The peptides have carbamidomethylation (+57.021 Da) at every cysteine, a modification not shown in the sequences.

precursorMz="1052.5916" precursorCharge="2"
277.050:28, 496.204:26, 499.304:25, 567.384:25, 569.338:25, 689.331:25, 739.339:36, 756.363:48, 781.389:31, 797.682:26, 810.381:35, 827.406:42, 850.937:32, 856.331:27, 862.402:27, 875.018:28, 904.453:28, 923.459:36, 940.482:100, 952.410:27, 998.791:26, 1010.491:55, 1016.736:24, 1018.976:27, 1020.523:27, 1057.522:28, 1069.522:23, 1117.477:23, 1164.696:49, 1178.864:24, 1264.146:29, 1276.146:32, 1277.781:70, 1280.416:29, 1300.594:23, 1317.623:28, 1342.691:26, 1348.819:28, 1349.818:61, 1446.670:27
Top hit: GGWDNLLAIIPGGSSVPLIPK
Chance of being right: 60%
Other candidates: anything else (40%)
Observed mass: 2103.169 Da
Annotated peaks: [(940.482, "b(9)"), (1277.781, "y(13)"), (1164.696, "y(12)"), (756.363, "b(7)"), (827.406, "b(8)"), (739.339, "b(7)-NH3"), (923.459, "b(9)-NH3"), (810.381, "b(8)-NH3"), (1348.819, "y(14)"), (567.384, "y(5)")]

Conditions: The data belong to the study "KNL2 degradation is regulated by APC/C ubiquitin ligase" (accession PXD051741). The sample originates from Arabidopsis thaliana. Sample details: extract: IgG bead affinity purification, in-gel tryptic digest. The peptides come from proteins digested with trypsin. MS/MS acquired on maXis.